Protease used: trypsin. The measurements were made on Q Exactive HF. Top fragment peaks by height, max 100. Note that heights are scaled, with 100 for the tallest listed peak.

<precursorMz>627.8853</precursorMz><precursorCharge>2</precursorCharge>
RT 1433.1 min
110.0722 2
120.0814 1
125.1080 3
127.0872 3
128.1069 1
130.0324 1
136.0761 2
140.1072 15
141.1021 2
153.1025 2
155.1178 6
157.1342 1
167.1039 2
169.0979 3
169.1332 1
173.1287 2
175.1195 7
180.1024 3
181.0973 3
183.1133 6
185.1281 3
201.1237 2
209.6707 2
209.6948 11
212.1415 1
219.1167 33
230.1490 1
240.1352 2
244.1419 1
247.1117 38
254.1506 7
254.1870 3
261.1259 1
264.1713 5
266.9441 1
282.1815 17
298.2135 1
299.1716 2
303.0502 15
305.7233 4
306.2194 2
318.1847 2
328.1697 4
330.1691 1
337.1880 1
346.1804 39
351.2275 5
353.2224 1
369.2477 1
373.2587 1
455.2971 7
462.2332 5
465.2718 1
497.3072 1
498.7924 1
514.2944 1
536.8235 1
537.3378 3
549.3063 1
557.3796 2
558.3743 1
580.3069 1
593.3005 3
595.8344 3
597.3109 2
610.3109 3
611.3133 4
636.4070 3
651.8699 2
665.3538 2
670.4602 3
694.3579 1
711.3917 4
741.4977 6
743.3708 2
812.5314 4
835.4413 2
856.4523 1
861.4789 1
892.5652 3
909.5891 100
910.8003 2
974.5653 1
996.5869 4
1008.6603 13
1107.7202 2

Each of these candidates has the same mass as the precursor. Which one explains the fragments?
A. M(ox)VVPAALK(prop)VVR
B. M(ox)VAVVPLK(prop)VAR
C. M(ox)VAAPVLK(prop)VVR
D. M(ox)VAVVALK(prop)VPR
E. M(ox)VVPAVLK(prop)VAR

A, sequence M(ox)VVPAALK(prop)VVR.

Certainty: fairly high
Ion assignments: int. PA-CO at 141.10, int. AL-CO at 157.13, int. PA at 169.10, y1 at 175.12, b2-CH4SO at 183.11, int. AL at 185.13, a2 at 219.12, int. PAA at 240.14, b2 at 247.11, b3-CH4SO at 282.18, int. LK(prop) at 298.21, a3 at 318.18, b3-H2O at 328.17, b3 at 346.18, int. ALK(prop) at 369.25, y3 at 373.26, y8^2 at 455.30, int. PAALK(prop) at 537.34, y4 at 557.38, int. PAALK(prop)V at 636.41, y5 at 670.46, y6 at 741.50, y7 at 812.53, y8-NH3 at 892.57, y8 at 909.59, y9 at 1008.66, y10 at 1107.72